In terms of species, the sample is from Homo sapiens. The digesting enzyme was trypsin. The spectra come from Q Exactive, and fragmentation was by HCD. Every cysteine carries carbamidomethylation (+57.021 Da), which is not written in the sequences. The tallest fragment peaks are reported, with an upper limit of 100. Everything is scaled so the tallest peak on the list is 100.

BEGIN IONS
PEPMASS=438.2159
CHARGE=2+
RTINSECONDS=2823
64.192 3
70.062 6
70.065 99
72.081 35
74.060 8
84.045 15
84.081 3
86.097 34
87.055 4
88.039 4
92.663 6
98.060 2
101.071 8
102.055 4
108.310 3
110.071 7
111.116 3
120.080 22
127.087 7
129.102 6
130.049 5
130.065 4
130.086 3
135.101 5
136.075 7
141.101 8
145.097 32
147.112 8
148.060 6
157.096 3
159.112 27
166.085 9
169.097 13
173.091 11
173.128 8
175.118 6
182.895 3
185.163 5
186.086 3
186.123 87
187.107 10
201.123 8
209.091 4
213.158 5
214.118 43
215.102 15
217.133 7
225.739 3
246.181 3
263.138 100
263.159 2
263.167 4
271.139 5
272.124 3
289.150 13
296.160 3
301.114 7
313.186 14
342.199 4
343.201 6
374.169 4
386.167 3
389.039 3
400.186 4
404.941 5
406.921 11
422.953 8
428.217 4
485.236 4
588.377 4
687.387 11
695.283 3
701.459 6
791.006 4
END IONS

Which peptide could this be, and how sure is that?
NVVDGQPF
Confidence in the match: 0.98

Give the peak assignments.
70.065 = imm. P | 72.081 = imm. V | 84.045 = imm. Q-NH3 | 87.055 = a1 | 88.039 = imm. D | 101.071 = imm. Q | 120.080 = imm. F | 166.085 = y1 | 186.086 = internal GQ | 186.123 = a2 | 187.107 = internal VD-CO | 214.118 = b2 | 215.102 = internal VD | 263.138 = y2 | 272.124 = internal VDG | 296.160 = b3-NH3 | 301.114 = internal DGQ | 313.186 = b3 | 374.169 = y3-NH3 | 428.217 = b4 | 485.236 = b5

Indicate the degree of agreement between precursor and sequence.
The computed m/z is 438.2165; the error is therefore -1.4 ppm.

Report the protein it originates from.
Pancreatic alpha-amylase (AMY2A, P04746), residues 414 to 421; number of other genes with the same peptide: 2.

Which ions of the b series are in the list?
b2, b3, b4 and b5.